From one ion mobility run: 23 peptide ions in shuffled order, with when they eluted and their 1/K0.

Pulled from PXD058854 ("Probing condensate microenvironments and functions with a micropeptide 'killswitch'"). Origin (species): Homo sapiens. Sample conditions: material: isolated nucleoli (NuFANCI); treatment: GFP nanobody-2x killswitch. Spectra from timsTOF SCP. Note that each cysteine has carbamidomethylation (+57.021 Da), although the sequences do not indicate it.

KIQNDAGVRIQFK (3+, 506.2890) RT 23.9 min; 1/K0 = 0.804
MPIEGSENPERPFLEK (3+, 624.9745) RT 31.4 min; 1/K0 = 0.921
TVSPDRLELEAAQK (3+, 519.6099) RT 25.8 min; 1/K0 = 0.799
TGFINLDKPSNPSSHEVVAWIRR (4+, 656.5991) RT 38.7 min; 1/K0 = 0.898
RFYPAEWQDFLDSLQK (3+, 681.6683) RT 54.9 min; 1/K0 = 0.837
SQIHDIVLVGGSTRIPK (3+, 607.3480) RT 32.1 min; 1/K0 = 0.913
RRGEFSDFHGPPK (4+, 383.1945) RT 16.2 min; 1/K0 = 0.699
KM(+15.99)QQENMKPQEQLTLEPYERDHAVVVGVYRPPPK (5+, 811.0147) RT 32.6 min; 1/K0 = 1.025
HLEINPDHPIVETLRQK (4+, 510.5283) RT 30.0 min; 1/K0 = 0.825
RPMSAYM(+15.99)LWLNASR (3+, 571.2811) RT 39.5 min; 1/K0 = 0.803
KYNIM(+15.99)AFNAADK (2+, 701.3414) RT 24.2 min; 1/K0 = 0.970
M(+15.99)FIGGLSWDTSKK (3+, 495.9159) RT 35.8 min; 1/K0 = 0.813
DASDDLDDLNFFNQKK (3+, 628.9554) RT 43.2 min; 1/K0 = 0.880
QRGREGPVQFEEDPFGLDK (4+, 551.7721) RT 36.7 min; 1/K0 = 0.845
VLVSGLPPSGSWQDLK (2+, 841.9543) RT 43.4 min; 1/K0 = 1.086
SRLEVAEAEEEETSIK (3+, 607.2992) RT 26.0 min; 1/K0 = 0.884
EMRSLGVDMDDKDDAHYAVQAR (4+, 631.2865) RT 26.9 min; 1/K0 = 0.881
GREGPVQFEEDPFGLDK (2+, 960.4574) RT 40.3 min; 1/K0 = 1.137
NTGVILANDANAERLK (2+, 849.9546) RT 27.3 min; 1/K0 = 1.166
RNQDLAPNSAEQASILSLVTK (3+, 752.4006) RT 44.5 min; 1/K0 = 0.905
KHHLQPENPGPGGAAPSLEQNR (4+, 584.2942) RT 17.1 min; 1/K0 = 0.896
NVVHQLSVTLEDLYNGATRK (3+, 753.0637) RT 52.7 min; 1/K0 = 1.004
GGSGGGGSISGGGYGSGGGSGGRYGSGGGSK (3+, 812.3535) RT 13.5 min; 1/K0 = 0.904